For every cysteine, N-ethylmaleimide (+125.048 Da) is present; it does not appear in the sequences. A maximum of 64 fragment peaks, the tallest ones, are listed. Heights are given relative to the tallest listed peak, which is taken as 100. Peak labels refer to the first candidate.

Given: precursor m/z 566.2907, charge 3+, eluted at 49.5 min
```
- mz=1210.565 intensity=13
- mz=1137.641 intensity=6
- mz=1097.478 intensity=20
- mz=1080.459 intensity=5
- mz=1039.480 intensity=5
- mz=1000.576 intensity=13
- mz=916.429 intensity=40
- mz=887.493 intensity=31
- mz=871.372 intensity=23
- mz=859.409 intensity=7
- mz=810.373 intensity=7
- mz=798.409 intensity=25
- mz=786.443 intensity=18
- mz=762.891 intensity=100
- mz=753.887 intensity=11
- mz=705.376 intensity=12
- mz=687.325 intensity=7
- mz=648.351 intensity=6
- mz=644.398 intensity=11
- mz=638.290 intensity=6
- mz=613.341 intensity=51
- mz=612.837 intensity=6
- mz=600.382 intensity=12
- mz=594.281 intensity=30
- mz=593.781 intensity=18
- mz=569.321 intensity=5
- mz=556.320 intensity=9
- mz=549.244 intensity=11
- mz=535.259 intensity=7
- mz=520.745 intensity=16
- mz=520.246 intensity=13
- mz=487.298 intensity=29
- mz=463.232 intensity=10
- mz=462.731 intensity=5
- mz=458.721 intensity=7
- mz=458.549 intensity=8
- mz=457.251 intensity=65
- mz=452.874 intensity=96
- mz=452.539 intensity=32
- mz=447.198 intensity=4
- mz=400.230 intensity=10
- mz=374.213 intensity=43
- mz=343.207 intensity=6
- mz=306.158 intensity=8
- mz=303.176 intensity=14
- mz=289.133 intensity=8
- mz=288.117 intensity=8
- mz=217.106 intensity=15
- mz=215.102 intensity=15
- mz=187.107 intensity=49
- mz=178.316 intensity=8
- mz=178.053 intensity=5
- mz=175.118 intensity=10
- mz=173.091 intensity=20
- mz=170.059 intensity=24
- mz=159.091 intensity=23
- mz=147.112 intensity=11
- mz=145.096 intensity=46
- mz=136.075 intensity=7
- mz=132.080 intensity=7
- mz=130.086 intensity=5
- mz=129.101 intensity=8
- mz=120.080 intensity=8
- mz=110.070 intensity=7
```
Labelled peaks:
m/z 175.118: y(1) +R
m/z 303.176: y(3) +GA
m/z 374.213: y(4) +A
m/z 487.298: y(5) +I
m/z 600.382: y(6) +L
m/z 786.443: y(8) +GE
m/z 887.493: y(9) +T
m/z 1000.576: y(10) +L
m/z 1137.641: y(11) +H
m/z 569.321: y(11)(2+)
m/z 612.837: y(12)(2+) +S
m/z 648.351: y(13)(2+) +A
m/z 705.376: y(14)(2+) +N
m/z 762.891: y(15)(2+) +D
m/z 798.409: y(16)(2+) +A
m/z 173.091: b(2) +TA
m/z 288.117: b(3) +D
m/z 810.373: b(8)
m/z 1097.478: b(11) +TGE
m/z 549.244: b(11)(2+)
m/z 1210.565: b(12) +L
m/z 753.887: y(15)-H2O(2+)
m/z 1080.459: b(11)-NH3
m/z 145.096: a(2)
m/z 110.070: immonium H
Leading candidate: TADNASHLTGELIAGAR - near certain, 99%
PTMs: none
Monoisotopic mass: 1695.8540 Da
Precursor mass error: -2.2 ppm
Matched intensity: 41%
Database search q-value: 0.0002

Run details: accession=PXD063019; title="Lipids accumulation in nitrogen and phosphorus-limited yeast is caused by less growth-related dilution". The study covers Yarrowia lipolytica and Rhodotorula toruloides. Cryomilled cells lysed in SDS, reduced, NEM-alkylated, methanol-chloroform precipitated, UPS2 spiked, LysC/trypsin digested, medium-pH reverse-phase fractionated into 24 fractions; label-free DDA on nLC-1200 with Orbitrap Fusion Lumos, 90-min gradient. The sample: strain: IFO0880; material: cells; method: label-free data-dependent acquisition, Orbitrap Fusion Lumos. The proteins were cleaved with trypsin. Peptide fragmentation: HCD.